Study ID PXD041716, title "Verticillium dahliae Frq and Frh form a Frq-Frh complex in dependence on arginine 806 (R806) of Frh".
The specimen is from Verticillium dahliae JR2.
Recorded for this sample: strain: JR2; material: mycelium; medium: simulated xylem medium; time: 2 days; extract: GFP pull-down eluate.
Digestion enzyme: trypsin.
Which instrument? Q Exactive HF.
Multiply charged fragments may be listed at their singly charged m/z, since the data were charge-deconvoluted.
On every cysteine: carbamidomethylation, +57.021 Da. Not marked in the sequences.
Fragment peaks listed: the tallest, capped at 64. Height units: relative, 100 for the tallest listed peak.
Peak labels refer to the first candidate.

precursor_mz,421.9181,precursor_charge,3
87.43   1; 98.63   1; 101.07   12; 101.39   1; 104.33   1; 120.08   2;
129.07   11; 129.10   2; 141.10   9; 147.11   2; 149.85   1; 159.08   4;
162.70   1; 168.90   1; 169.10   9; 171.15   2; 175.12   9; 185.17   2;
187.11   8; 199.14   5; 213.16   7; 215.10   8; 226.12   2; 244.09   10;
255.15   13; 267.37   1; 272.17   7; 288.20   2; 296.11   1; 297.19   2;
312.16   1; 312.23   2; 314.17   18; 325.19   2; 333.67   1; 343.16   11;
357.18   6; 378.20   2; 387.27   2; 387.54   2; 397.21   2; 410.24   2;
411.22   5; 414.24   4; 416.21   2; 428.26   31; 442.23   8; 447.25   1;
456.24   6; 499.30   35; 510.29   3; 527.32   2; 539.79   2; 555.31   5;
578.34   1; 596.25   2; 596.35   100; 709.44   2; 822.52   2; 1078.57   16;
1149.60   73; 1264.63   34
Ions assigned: [(175.12, "y1"), (272.17, "y2"), (428.26, "y4"), (499.30, "y5"), (596.35, "y6"), (709.44, "y7"), (822.52, "y8"), (129.07, "b2"), (244.09, "b3"), (343.16, "b4"), (442.23, "b5"), (555.31, "b6"), (255.15, "y2-NH3"), (101.07, "a2"), (414.24, "a5"), (527.32, "a6"), (141.10, "int(PA-CO)"), (169.10, "int(PA)"), (171.15, "int(VV-CO)"), (185.17, "int(VL-CO)"), (187.11, "int(DV-CO)"), (199.14, "int(VV)"), (213.16, "int(VL)"), (215.10, "int(DV)"), (226.12, "int(PAG)"), (312.23, "int(VVL)"), (325.19, "int(PAGV)")]
What it could be: {"GADVVLIPAGVPR": "very strong, 99%"}
PTMs: none; Chemical formula: C57H98N16O16; Calculated monoisotopic mass: 1262.7347 Da; Precursor mass error: -1.7 ppm; Matched intensity: 61%; Cleavages seen: 10 of 12; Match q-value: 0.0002; Source protein: Malate dehydrogenase (BJF96_g5591, A0A2J8CJ05); Position in protein: 87-99; Protein's organism: Verticillium dahliae